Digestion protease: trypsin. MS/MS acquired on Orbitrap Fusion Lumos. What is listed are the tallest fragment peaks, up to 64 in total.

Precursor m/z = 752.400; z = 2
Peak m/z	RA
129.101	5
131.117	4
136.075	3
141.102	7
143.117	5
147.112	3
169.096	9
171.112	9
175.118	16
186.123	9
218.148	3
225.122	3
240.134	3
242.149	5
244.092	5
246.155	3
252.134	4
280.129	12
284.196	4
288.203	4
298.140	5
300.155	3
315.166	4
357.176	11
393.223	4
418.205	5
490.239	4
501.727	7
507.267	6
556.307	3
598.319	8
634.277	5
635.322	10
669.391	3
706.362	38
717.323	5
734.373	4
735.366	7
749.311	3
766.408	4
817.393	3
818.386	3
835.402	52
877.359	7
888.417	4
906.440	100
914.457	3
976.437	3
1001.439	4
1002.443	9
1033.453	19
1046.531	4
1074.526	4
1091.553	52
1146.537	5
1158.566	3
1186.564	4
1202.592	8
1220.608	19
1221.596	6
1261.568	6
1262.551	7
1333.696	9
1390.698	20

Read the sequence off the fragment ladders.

The 2+ precursor at m/z 752.400 corresponds to a neutral mass of 1502.785 Da.

Beginning at water plus a proton (19.018), read the y ions from the C-terminus:
y1 175.118: +156.100 = R
y2 246.155: +71.037 = A
y3 393.223: +147.068 = F
y4 507.267: +114.044 = N
y5 635.322: +128.055 = Q
y6 706.362: +71.040 = A
y7 835.402: +129.040 = E
y8 906.440: +71.038 = A
y9 1091.553: +185.113 = K(+57.02)
y10 1220.608: +129.055 = E
y12 1390.698: +170.090 = a gap that fits A + V, or G + L/I (order open)
Last y ion to whole peptide (MH+): 113.09 = L/I

Take a proton (1.007) as the start and read the b series from the N-terminus:
b2 171.112: +170.105 = a gap that fits A + V, or G + L/I (order open)
b3 284.196: +113.084 = L/I
b ion 669.391: +385.195 = an unassigned stretch

From b 171.112, y 1390.698 and the neutral mass: 57.01 = G

The spectrum matches IGLEK(+57.02)AEAQNFAR, whose calculated mass is 1502.784 Da. The masses do not tell L from I, so that choice is not read from the ladders.

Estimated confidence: fairly high, 90%
Peak identities: 175.118: y1; 246.155: y2; 393.223: y3; 507.267: y4; 635.322: y5; 706.362: y6; 835.402: y7; 418.205: y7++; 906.440: y8; 1091.553: y9; 1220.608: y10; 1390.698: y12; 171.112: b2; 284.196: b3; 669.391: b6; 490.239: y4-NH3; 817.393: y7-H2O; 1074.526: y9-NH3; 1202.592: y10-H2O; 143.117: a2; 300.155: GLE internal; 315.166: EK(+57.02) internal